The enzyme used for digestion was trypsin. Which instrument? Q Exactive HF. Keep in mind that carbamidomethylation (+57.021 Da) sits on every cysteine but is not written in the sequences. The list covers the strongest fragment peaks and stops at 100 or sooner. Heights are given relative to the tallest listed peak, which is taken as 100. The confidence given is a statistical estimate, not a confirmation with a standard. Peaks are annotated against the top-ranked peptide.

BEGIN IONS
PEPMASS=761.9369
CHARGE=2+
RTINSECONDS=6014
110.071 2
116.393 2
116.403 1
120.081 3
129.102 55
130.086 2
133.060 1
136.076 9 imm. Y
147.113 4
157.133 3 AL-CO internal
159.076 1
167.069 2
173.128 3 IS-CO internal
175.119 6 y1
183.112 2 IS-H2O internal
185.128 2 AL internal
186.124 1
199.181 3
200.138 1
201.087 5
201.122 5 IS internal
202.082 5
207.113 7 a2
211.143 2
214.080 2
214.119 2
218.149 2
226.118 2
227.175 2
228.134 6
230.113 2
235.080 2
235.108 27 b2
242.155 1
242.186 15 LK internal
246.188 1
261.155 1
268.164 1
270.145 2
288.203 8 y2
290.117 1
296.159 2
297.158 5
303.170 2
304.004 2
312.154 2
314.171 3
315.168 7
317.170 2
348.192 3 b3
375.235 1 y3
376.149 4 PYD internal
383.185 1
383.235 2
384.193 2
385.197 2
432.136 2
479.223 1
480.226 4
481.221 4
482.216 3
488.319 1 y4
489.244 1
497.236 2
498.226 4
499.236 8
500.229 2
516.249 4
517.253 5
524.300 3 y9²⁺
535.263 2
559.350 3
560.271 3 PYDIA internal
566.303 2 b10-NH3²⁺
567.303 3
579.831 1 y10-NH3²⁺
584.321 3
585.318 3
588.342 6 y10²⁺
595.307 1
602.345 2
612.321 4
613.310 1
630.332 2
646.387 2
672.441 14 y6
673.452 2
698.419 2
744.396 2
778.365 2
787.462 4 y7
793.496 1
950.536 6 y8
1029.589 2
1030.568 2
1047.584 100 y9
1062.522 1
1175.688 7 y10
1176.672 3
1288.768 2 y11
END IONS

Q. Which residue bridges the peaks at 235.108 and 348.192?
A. The distance between the peaks is 113.084, which fits the residue mass of leucine or isoleucine (L/I), 113.084.

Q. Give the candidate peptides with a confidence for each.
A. YALKPYDIAISLR (99%)

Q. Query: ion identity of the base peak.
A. The identity of the m/z 1047.584 peak is y9: the last 9 residues (PYDIAISLR), charge 1+.

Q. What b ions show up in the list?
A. b2 and b3.

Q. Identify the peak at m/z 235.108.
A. That's b2 at m/z 235.108, in other words the first 2 residues (YA), charge 1+.

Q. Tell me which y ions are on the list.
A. y1, y2, y3, y4, y6, y7, y8, y9, y10 and y11.